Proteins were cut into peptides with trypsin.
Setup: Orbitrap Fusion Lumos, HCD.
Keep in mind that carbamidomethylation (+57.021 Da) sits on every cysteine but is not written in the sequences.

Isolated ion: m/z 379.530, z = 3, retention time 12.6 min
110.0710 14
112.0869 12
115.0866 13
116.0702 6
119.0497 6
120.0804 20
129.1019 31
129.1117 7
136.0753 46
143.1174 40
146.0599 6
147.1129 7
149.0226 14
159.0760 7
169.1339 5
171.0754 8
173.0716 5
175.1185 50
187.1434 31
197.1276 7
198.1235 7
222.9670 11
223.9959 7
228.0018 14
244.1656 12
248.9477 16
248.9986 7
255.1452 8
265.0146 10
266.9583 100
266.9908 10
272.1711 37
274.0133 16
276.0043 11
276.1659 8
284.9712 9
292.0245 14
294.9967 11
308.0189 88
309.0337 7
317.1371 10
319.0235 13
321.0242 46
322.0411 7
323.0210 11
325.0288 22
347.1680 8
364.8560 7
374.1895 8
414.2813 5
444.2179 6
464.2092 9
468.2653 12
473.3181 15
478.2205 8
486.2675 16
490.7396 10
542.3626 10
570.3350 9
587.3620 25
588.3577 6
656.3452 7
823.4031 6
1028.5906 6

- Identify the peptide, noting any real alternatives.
  RCFSTGRPR
P(correct): 95%

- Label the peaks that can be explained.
  175.1185 y1 +R, 272.1711 y2 +P, 490.7396 y8^2, 317.1371 b2 +RC, 159.0760 b2^2, 464.2092 b3 +F, 255.1452 y2-17, 468.2653 y4-17, 656.3452 y6-17, 129.1117 a1, 112.0869 Imm-R-17, 120.0804 Imm-F

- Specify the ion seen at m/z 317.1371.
  m/z 317.1371: b2, the first 2 residues (RC), charge 1+.